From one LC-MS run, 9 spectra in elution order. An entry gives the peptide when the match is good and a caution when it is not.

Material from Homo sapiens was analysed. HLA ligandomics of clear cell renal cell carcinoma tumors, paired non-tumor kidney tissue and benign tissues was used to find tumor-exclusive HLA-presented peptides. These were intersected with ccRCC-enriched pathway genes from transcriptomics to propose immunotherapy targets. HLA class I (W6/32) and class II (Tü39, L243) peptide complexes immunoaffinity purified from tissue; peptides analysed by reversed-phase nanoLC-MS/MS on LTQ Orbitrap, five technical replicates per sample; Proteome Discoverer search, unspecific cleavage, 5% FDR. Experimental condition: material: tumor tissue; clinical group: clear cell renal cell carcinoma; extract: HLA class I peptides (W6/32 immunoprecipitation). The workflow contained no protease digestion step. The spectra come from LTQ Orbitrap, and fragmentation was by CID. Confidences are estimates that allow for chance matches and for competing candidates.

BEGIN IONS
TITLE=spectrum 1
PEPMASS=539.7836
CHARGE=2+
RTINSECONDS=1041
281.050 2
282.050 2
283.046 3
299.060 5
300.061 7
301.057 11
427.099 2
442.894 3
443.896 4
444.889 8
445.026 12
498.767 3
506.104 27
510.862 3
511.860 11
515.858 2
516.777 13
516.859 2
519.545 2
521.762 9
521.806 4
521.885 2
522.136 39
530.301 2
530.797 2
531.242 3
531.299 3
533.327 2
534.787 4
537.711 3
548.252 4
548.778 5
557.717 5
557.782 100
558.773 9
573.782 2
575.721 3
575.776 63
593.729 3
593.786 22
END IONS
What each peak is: none
What it could be: not identified
Measured neutral mass: 1077.553 Da

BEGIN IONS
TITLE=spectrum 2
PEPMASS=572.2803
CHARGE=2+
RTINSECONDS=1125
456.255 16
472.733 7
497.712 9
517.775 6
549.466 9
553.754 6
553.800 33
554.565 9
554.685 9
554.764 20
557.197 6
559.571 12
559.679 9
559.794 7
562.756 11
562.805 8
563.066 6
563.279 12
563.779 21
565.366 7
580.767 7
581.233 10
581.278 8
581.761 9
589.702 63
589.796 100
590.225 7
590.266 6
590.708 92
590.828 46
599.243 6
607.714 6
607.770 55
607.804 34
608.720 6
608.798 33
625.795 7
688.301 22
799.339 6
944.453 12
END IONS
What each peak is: 456.255 b4, 472.733 y8++, 563.279 p-H2O++, 688.301 y6, 799.339 y7-NH3, 944.453 y8
What it could be:
#1 AQKQPGHTNY, probability 0.35
Measured neutral mass: 1142.546 Da

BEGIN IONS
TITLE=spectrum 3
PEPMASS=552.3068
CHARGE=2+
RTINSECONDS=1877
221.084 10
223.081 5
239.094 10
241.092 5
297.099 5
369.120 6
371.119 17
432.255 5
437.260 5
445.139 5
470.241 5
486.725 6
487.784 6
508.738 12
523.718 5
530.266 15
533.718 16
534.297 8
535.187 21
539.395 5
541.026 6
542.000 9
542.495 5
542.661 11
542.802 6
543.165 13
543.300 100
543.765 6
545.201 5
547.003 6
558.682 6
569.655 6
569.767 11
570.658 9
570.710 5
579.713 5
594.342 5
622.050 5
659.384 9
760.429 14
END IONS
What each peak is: 432.255 y3, 437.260 y7++, 487.784 y8++, 543.300 p-H2O++, 659.384 y5, 760.429 y6
What it could be:
#1 ETITNIREK, probability 0.95
Molecular formula: C46H82N14O17
Error: +0.7 ppm
Measured neutral mass: 1102.599 Da

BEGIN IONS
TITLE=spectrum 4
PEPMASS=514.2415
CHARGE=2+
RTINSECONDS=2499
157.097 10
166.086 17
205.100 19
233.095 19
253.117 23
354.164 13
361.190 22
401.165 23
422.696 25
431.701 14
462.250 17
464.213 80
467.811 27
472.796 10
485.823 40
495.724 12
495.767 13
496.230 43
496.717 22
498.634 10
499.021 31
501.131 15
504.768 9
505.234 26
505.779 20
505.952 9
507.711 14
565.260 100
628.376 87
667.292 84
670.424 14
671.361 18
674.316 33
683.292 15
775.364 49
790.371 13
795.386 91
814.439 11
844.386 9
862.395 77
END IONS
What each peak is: 166.086 y1, 205.100 a2, 233.095 b2, 253.117 y2, 354.164 y3, 361.190 b3, 422.696 b8-H2O++, 431.701 b8++, 505.234 p-H2O++, 667.292 y6, 674.316 b6, 775.364 b7, 795.386 y7, 844.386 b8-H2O, 862.395 b8
What it could be:
#1 TMKPSETSF, probability 0.99
Molecular formula: C44H70N10O16S
Error: -0.7 ppm
Measured neutral mass: 1026.468 Da

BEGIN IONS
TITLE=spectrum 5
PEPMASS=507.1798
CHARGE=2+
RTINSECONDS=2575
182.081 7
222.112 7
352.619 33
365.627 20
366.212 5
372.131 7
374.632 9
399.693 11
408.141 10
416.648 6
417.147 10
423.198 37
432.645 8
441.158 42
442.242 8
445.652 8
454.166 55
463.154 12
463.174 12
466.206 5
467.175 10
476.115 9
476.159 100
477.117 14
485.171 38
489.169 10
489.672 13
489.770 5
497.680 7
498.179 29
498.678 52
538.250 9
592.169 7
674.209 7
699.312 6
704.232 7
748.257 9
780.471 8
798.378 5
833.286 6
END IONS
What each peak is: 182.081 y1, 498.179 p-H2O++, 674.209 b6
What it could be:
#1 PECNDDGTY, probability 0.90
Molecular formula: C40H56N10O19S
Error: +0.6 ppm
Measured neutral mass: 1012.345 Da

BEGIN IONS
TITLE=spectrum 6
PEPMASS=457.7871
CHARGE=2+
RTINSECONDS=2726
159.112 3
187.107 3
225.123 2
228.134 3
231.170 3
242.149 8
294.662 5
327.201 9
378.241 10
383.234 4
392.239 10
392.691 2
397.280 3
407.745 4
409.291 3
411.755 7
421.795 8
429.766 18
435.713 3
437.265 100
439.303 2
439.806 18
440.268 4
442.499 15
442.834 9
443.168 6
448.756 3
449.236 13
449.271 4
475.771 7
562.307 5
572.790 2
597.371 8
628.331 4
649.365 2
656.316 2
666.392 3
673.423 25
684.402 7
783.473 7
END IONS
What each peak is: 225.123 b2-NH3, 231.170 y2, 242.149 b2, 383.234 b7-H2O++, 392.239 b7++, 449.271 p-NH3++, 597.371 b5, 666.392 b6-H2O, 673.423 y6, 684.402 b6, 783.473 b7
What it could be:
#1 LQKQVSVL, probability 0.99
Molecular formula: C41H75N11O12
Error: -0.0 ppm
Measured neutral mass: 913.560 Da

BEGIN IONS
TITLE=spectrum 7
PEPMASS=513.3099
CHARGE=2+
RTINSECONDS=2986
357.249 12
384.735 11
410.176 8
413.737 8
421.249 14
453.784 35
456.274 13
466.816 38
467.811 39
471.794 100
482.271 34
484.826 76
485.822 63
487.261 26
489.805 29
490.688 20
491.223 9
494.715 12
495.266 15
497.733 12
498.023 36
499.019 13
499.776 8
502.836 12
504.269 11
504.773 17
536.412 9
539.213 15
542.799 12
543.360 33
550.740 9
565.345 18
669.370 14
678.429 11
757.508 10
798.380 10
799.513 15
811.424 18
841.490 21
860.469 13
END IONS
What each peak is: 357.249 y3, 421.249 y7++, 565.345 y5, 669.370 b6, 678.429 y6, 841.490 y7
What it could be:
#1 LAYIAHPKL, probability 0.90
Molecular formula: C50H80N12O11
Error: -1.7 ppm
Measured neutral mass: 1024.605 Da

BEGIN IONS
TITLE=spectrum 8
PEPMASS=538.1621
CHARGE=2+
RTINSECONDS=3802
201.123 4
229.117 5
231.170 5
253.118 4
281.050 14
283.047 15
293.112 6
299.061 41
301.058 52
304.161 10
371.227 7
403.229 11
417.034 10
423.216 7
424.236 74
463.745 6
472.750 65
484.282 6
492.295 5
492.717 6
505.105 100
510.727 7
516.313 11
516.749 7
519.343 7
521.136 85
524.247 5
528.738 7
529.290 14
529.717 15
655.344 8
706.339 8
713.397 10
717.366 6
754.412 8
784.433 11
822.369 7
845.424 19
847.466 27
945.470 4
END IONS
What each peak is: none
What it could be: unassigned
Measured neutral mass: 1074.310 Da

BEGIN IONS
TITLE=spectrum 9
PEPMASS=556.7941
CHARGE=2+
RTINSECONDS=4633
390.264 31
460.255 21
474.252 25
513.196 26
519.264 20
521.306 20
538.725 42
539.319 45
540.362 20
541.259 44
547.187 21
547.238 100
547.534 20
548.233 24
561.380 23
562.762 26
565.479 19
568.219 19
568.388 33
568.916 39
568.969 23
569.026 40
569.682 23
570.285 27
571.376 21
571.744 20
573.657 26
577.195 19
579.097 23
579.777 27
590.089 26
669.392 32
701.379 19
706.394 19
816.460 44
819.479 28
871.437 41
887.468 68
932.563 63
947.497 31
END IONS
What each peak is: 474.252 b8++, 669.392 b6, 816.460 b7, 871.437 y7, 947.497 b8
What it could be:
#1 IQKADIFMF, probability 0.80
Measured neutral mass: 1111.574 Da